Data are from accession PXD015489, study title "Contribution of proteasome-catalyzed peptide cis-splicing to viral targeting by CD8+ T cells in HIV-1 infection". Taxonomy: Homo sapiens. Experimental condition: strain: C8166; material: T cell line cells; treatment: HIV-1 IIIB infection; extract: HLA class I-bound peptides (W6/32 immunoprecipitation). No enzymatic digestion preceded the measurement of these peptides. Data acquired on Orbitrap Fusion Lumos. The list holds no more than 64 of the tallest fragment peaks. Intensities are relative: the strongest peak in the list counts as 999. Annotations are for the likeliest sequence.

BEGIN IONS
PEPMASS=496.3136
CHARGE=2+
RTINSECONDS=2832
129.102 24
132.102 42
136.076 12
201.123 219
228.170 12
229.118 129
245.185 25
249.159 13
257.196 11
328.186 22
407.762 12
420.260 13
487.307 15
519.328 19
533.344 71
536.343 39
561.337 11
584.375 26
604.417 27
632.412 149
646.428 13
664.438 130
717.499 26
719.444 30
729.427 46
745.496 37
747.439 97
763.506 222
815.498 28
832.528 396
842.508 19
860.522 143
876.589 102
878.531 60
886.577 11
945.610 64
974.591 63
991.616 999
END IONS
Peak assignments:
132.102 y1
136.076 imm. Y
201.123 a2
229.118 b2
245.185 y2
328.186 b3
420.260 int KKY
487.307 precursor-H2O^2+
519.328 int VKKY
533.344 int KKYI
536.343 y4
584.375 b5
664.438 y5
719.444 a6
729.427 b6-H2O
747.439 b6
763.506 y6
832.528 a7
842.508 b7-H2O
860.522 b7
876.589 y7
991.616 precursor
Candidate peptides:
- DLVKKYIL	99%
Chemical formula: C48H82N10O12
Calculated monoisotopic mass: 990.6114 Da
Mass error: +1.3 ppm
Bond coverage: 7 of 7
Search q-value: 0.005
Neutral mass: 990.613 Da
Order not shown by the fragments: none